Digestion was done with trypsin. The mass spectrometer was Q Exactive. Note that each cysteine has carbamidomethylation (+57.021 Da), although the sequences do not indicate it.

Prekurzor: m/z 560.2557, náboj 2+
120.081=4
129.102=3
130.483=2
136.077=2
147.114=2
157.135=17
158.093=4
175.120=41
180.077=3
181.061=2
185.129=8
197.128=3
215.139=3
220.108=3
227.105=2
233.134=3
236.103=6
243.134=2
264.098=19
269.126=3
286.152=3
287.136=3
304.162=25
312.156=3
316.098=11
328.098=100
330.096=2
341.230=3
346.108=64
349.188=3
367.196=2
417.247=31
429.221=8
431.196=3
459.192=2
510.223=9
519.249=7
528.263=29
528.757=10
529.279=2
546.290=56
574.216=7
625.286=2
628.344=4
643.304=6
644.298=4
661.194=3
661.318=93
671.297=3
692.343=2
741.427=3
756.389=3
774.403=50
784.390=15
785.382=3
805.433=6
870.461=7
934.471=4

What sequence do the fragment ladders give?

With m/z 560.2557 and charge 2+, the precursor has a neutral mass of 1118.497 Da.

y series, reading in from the C-terminus, initial value water plus a proton (19.018):
y1 175.120: +156.102 = R
y2 304.162: +129.042 = E
y3 417.247: +113.085 = L/I
y4 546.290: +129.043 = E
y5 661.318: +115.028 = D
y6 774.403: +113.085 = L/I
Delta mass, final y ion to intact peptide (MH+): 345.10 = a gap, left open

b ladder (N-terminus first), start = proton (1.007):
b ion 346.108: +345.101 = a gap, left open
b ion 459.192: +113.084 = L/I
b ion 574.216: +115.024 = D

Result: [gap 345.101]LDELER, incomplete where a mass is shown. I and L are not distinguished.

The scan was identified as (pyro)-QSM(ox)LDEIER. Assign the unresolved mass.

(pyro)-QSM(ox) accounts for the 345.101 gap (calc. 345.099).
Peptide mass: 1118.491 Da (calculated).

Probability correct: 99%
Assigned peaks: 175.120 = y1 +R | 304.162 = y2 +E | 417.247 = y3 +I | 546.290 = y4 +E | 661.318 = y5 +D | 774.403 = y6 +L | 346.108 = b3 +(pyro)-QSM(ox) | 459.192 = b4 +L | 574.216 = b5 +D | 158.093 = y1-NH3 | 286.152 = y2-H2O | 287.136 = y2-NH3 | 643.304 = y5-H2O | 756.389 = y6-H2O | 181.061 = b2-H2O | 328.098 = b3-H2O | 510.223 = b5-CH4SO | 431.196 = a4 | 215.139 = int EI-CO | 243.134 = int EI